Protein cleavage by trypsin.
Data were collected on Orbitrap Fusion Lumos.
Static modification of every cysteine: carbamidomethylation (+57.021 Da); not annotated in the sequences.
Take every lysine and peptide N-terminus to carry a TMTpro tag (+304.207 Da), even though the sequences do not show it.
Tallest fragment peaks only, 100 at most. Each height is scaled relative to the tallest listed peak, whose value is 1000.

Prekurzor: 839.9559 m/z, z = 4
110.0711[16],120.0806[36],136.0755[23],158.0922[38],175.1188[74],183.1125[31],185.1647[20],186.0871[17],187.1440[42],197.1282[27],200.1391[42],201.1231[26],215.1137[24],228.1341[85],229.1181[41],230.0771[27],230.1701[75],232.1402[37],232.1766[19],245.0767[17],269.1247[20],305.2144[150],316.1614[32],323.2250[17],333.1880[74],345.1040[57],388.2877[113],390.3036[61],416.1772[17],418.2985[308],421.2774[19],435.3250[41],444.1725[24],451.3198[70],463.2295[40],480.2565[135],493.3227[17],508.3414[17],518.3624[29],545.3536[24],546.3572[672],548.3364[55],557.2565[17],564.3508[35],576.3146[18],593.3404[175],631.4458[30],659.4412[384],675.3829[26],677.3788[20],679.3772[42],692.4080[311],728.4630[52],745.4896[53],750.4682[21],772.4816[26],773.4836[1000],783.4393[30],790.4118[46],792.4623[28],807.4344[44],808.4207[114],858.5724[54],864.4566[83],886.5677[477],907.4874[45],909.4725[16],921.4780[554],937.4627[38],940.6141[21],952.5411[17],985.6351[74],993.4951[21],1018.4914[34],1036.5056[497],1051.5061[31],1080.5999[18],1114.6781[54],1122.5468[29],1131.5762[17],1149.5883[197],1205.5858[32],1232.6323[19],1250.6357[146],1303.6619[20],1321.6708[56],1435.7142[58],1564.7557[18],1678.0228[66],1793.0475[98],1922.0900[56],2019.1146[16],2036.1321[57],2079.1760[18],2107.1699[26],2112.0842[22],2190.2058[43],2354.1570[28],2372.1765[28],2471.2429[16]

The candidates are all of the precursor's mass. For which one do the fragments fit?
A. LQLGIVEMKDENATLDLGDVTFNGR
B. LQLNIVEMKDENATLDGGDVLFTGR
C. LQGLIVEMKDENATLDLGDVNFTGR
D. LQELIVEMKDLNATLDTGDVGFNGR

B (LQLNIVEMKDENATLDGGDVLFTGR). The counts of b and y ions that match are 5 for A, 30 for B, 6 for C and 4 for D.

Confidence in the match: 0.99
Ions assigned:
- y1, 175.1188
- y2, 232.1402
- y3, 333.1880
- y4, 480.2565
- y5, 593.3404
- y6, 692.4080
- y7, 807.4344
- y8, 864.4566
- y9, 921.4780
- y10, 1036.5056
- y11, 1149.5883
- y12, 1250.6357
- y13, 1321.6708
- y14, 1435.7142
- y15, 1564.7557
- y17, 2112.0842
- y19, 2372.1765
- y20, 2471.2429
- b1, 418.2985
- b2, 546.3572
- b3, 659.4412
- b4, 773.4836
- b5, 886.5677
- b6, 985.6351
- b7, 1114.6781
- b9, 1678.0228
- b10, 1793.0475
- b11, 1922.0900
- b12, 2036.1321
- b13, 2107.1699
- y1-NH3, 158.0922
- y2-NH3, 215.1137
- y3-NH3, 316.1614
- y4-NH3, 463.2295
- y5-NH3, 576.3146
- y6-NH3, 675.3829
- y7-NH3, 790.4118
- y10-H2O, 1018.4914
- y11-H2O, 1131.5762
- y12-H2O, 1232.6323
- y13-H2O, 1303.6619
- y19-H2O, 2354.1570
- b11-H2O++, 952.5411
- b12-NH3, 2019.1146
- b14-H2O, 2190.2058
- a1, 390.3036
- a2, 518.3624
- a3, 631.4458
- a4, 745.4896
- a5, 858.5724
- a13, 2079.1760
- int(NA), 186.0871
- int(LN-CO), 200.1391
- int(VE-CO), 201.1231
- int(LN), 228.1341
- int(VE), 229.1181
- int(DGG), 230.0771
- int(DE), 245.0767
- int(DGGD), 345.1040
- int(ENAT), 416.1772
- int(KD), 548.3364
- int(MK), 564.3508
- int(KDE), 677.3788
- int(MKD), 679.3772
- int(VEMK), 792.4623
- int(EMKD), 808.4207
- immonium F, 120.0806
- tag ion, 305.2144